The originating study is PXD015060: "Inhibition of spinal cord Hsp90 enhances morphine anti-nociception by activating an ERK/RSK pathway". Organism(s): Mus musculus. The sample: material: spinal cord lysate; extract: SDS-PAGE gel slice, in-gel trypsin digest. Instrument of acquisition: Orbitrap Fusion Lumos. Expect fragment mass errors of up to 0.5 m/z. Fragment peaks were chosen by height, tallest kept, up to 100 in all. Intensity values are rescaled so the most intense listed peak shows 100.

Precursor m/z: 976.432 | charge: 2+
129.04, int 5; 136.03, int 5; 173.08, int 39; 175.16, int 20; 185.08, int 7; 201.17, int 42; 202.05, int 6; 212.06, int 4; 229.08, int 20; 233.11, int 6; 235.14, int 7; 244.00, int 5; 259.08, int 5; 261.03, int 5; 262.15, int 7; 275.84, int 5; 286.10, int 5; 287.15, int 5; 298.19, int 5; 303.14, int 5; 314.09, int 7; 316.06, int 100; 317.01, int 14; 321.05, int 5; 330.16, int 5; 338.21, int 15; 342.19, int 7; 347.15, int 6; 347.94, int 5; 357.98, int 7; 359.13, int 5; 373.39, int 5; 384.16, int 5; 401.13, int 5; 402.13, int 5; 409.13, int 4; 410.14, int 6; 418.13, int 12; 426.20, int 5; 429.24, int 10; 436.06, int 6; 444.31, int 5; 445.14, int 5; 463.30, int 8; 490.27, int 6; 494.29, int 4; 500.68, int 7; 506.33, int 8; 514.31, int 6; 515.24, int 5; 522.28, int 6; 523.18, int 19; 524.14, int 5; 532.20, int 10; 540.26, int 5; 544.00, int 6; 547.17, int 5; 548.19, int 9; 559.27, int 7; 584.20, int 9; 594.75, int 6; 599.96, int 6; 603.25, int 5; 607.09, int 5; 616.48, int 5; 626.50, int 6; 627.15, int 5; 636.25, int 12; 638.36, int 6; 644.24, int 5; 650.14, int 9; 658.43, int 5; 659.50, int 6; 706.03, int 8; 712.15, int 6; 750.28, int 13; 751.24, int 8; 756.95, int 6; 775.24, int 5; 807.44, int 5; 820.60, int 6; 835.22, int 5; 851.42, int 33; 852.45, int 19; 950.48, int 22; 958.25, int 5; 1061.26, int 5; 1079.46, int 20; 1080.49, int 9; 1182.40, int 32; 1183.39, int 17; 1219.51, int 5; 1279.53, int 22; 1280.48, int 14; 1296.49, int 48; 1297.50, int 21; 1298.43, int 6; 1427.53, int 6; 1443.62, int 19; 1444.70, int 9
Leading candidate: S[+79.9663]LDLFNCEVTNLNAYR (0.99)
Mods: phosphorylation on S1
Chemical formula: C81H127N22O30PS
Bond coverage: 12 of 15
Peaks accounted for: Y immonium 136.03; y1 175.16; b3-H3PO4 298.19; y2-NH3 321.05; y2 338.21; y3 409.13; y4 523.18; y4+i 524.14; y9(2+) 540.26; y5 636.25; y6 750.28; y6+i 751.24; b7-H3PO4 775.24; y7 851.42; y7+i 852.45; y8 950.48; y9 1079.46; y9+i 1080.49; y10 1182.40; y10+i 1183.39; y11-NH3 1279.53; y11-NH3+i 1280.48; y11 1296.49; y11+i 1297.50; y12 1443.62; y12+i 1444.70